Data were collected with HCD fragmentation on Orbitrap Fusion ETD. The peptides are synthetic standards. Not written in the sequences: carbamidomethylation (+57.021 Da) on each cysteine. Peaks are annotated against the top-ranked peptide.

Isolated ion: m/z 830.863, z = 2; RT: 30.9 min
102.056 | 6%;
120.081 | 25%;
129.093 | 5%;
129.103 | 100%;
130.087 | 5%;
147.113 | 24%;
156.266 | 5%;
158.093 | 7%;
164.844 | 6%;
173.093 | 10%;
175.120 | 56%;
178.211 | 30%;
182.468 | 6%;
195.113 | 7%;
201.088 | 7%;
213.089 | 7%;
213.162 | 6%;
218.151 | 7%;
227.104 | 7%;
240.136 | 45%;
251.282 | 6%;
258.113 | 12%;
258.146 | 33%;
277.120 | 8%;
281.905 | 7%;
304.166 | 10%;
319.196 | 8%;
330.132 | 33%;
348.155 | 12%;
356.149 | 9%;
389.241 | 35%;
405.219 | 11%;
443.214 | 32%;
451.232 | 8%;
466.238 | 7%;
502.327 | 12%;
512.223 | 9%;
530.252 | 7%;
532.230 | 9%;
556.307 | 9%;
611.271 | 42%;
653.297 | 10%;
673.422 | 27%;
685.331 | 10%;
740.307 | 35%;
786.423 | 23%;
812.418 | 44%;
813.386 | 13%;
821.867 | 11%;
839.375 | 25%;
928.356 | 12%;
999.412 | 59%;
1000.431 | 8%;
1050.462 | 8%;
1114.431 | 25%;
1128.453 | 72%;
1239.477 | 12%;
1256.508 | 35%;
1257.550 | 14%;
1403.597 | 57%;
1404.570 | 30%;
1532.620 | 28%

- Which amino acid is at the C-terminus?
  The residue is arginine (R).

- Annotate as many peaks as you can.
  175.120 y1
304.166 y2
451.232 y3
611.271 y4
740.307 y5
839.375 y6
999.412 y7
1128.453 y8
1256.508 y9
1403.597 y10
1532.620 y11
258.146 b2
405.219 b3
1050.462 b8
158.093 y1-NH3
1239.477 y9-NH3
240.136 b2-H2O
821.867 parent-H2O++
258.113 internal QE
277.120 internal EF
102.056 imm(E)
120.081 imm(F)
1000.431 y7 13C

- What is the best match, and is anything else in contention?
  KEFQECVECFER
Estimated probability: 0.99

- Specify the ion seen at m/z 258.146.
  The ion b2 gives the peak at m/z 258.146; it corresponds to the first 2 residues (KE), charge 1+.

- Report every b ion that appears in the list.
  b2, b3 and b8.